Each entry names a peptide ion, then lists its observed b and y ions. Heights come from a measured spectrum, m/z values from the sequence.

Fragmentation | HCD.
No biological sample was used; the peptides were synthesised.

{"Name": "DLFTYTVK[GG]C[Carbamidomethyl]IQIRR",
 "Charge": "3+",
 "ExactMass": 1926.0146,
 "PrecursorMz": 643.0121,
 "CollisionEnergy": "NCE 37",
 "mzs": [175.12,229.12,331.22,376.19,423.24,544.31,593.85,644.37,725.90,776.42,845.48,849.96],
 "intensities": [31,37,3,3,4,14,16,45,67,100,7,81],
 "annotation": ["y1","b2","y2","b3","y6^2","y7^2","y8^2","y9^2","y10^2","y11^2","y6","y12^2"]}

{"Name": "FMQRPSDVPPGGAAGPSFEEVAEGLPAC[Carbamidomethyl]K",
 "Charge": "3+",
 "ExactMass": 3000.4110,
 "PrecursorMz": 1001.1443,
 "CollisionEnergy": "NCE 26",
 "mzs": [147.11,307.14,475.23,529.76,563.28,635.31,645.34,670.82,706.34,734.85,767.37,774.38,795.88,845.42,862.39,900.43,944.49,961.46,972.46,1020.99,1029.47,1073.53,1079.01,1114.53,1202.57,1207.56,1212.58,1264.10,1340.64,1411.68,1468.70,1533.73,1590.75,1661.78],
 "intensities": [6,11,100,11,8,14,25,12,17,12,18,26,7,35,33,5,22,88,8,64,10,11,7,8,20,12,12,5,12,27,22,12,11,5],
 "annotation": ["y1","y2","y4","b9^2","b4","b12^2","y6","b13^2","b14^2","b15^2","y14^2","y7","y15^2","y8","b7","b18^2","y9","b8","y20^2","y21^2","b20^2","y10","b21^2","b22^2","y11","b24^2","b11","b25^2","b13","b14","b15","y14","y15","y16"]}

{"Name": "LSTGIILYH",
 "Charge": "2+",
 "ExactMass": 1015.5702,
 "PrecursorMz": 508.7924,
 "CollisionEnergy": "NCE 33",
 "mzs": [156.08,201.12,273.16,319.14,329.70,359.19,432.22,472.28,545.31,585.36,658.39,715.41,816.46,903.49],
 "intensities": [100,22,1,67,2,9,40,7,50,4,12,25,25,22],
 "annotation": ["y1","b2","y4^2","y2","y5^2","b4","y3","b5","y4","b6","y5","y6","y7","y8"]}

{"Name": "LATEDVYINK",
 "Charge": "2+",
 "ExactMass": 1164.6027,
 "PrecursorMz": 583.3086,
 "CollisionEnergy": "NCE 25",
 "mzs": [147.11,185.13,261.16,286.18,374.24,415.22,491.25,526.77,530.25,537.30,629.31,636.37,751.40,792.38,880.44,905.46,981.49,1052.53],
 "intensities": [5,62,20,12,11,4,48,5,4,20,4,12,42,4,27,3,100,27],
 "annotation": ["y1","b2","y2","b3","y3","b4","y8^2","y9^2","b5","y4","b6","y5","y6","b7","y7","b8","y8","y9"]}

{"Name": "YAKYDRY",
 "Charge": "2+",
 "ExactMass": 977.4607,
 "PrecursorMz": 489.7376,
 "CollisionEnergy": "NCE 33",
 "mzs": [182.08,235.11,321.15,338.18,363.20,372.69,399.20,408.21,453.21,526.27,616.27,641.29,744.37,815.40],
 "intensities": [4,10,3,17,1,34,2,36,27,2,100,1,70,45],
 "annotation": ["y1","b2","b5^2","y2","b3","y5^2","b6^2","y6^2","y3","b4","y4","b5","y5","y6"]}

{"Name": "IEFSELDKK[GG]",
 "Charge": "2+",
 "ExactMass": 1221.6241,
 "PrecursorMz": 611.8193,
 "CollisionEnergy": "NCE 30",
 "mzs": [243.13,261.16,389.25,390.20,417.22,477.23,481.75,490.76,504.28,606.28,617.36,746.40,833.44,962.48,980.50,1109.55],
 "intensities": [91,10,20,7,2,5,3,10,23,3,28,23,55,8,100,21],
 "annotation": ["b2","y1","y2","b3","y6^2","b4","b8^2","y7^2","y3","b5","y4","y5","y6","b8","y7","y8"]}

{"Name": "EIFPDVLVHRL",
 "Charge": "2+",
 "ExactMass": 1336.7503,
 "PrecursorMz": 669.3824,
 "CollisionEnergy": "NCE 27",
 "mzs": [243.13,288.20,368.75,390.20,425.26,426.26,474.78,524.33,548.32,603.84,604.86,637.41,701.35,736.48,814.43,851.51,913.50,948.56,1050.56,1095.63],
 "intensities": [40,6,2,8,14,3,83,12,80,5,2,18,2,12,2,8,2,100,1,22],
 "annotation": ["b2","y2","y6^2","b3","y3","y7^2","y8^2","y4","y9^2","b10^2","y10^2","y5","b6","y6","b7","y7","b8","y8","b9","y9"]}

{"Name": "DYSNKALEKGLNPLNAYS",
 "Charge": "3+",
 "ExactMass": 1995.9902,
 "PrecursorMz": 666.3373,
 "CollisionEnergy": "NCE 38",
 "mzs": [106.05,269.11,279.10,366.13,525.27,553.78,567.28,608.27,610.32,667.34,679.30,715.87,772.41,792.39,829.43,921.43,1219.63,1333.67],
 "intensities": [65,72,46,15,11,6,6,15,9,100,28,13,13,19,11,19,7,7],
 "annotation": ["y1","y2","b2","b3","b9^2","b10^2","y5","b5","b11^2","b12^2","b6","b13^2","b14^2","b7","b15^2","b8","b11","b12"]}

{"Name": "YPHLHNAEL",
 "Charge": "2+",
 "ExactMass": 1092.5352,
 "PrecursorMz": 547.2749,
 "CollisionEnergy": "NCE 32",
 "mzs": [132.10,261.12,324.67,381.69,398.18,417.21,465.74,481.73,511.27,583.28,648.33,696.37,762.37,833.43,930.48,962.45],
 "intensities": [47,29,14,100,21,91,27,49,12,23,31,15,19,52,16,17],
 "annotation": ["y1","b2","b5^2","b6^2","b3","b7^2","y8^2","b8^2","b4","y5","b5","y6","b6","y7","y8","b8"]}

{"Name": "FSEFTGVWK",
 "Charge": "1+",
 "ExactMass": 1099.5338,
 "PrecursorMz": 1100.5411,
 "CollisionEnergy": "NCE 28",
 "mzs": [333.19,364.15,432.26,489.28,590.33,669.29,737.40,768.36,866.44,954.44],
 "intensities": [100,28,40,92,83,55,71,90,31,29],
 "annotation": ["y2","b3","y3","y4","y5","b6","y6","b7","y7","b8"]}

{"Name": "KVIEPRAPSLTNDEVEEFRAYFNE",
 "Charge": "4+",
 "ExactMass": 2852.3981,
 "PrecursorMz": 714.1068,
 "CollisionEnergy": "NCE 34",
 "mzs": [148.06,228.17,262.10,341.25,397.75,409.17,470.30,474.60,489.79,546.33,596.86,653.88,711.39,737.72,761.40,775.91,794.49,799.37,815.75,825.45,864.77,889.97,946.44,954.49,1028.02,1075.48,1091.66,1106.07,1141.59,1192.70,1204.53,1223.12,1296.66,1303.60],
 "intensities": [71,24,49,12,3,15,16,5,12,31,29,27,99,20,28,100,4,12,24,21,4,7,16,5,7,11,7,3,7,3,13,8,3,4],
 "annotation": ["y1","b2","y2","b3","b7^2","y3","b4","b13^3","b9^2","b10^2","b11^2","b12^2","b13^2","b19^3","b20^3","b14^2","b7","y6","b21^3","b15^2","b22^3","b16^2","y7","b17^2","b18^2","y8","b10","b19^2","b20^2","b11","y9","b21^2","b22^2","y10"]}